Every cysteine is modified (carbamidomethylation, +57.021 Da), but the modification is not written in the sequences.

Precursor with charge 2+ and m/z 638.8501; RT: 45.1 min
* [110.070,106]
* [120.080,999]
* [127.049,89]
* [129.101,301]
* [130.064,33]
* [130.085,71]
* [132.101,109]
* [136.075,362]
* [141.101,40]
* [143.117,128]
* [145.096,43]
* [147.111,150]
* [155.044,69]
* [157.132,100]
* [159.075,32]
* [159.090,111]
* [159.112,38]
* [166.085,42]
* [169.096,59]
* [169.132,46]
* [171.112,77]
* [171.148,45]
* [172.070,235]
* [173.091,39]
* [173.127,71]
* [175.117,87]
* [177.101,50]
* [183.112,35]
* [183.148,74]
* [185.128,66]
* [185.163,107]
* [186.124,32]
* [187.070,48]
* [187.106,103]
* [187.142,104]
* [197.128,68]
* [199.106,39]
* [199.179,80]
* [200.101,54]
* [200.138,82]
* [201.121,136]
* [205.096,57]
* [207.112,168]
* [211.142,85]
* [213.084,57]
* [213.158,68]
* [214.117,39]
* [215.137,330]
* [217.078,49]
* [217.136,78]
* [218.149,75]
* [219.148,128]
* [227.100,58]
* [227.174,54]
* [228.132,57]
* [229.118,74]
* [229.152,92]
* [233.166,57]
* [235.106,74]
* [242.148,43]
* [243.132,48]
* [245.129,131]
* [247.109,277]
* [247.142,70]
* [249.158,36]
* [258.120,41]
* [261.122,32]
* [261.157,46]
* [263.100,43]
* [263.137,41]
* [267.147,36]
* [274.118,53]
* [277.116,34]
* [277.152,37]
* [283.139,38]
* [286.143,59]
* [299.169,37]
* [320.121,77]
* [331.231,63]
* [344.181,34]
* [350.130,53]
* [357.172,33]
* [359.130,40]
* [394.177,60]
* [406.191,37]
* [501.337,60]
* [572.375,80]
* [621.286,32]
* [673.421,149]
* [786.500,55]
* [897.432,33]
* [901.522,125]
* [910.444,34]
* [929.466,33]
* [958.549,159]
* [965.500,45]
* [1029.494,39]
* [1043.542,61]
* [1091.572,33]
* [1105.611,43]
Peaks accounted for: 147.111 -> y1, 218.149 -> y2, 331.231 -> y3, 501.337 -> y5, 572.375 -> y6, 673.421 -> y7, 786.500 -> y8, 901.522 -> y9, 958.549 -> y10, 1105.611 -> y11, 172.070 -> b2, 129.101 -> y1-H2O, 130.085 -> y1-NH3, 200.138 -> y2-H2O, 201.121 -> y2-NH3, 155.044 -> b2-NH3, 359.130 -> b4-NH3, 242.148 -> AGL internal, 320.121 -> FGD internal, 120.080 -> Imm-F
First choice: GNFGDLTAGLLAK - 99%
Formula: C57H93N15O18
Mass error: +2.6 ppm
Intensity explained: 35%
Cleavages seen: 10 of 12
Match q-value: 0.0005
Precursor neutral mass: 1275.686 Da
Cleavage: one end was not made by the enzyme

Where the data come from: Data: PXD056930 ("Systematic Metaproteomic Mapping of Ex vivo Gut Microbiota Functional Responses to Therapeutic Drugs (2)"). Protease for the digest: trypsin. For these measurements the instrument was Orbitrap Exploris 480 and fragmentation was done by HCD.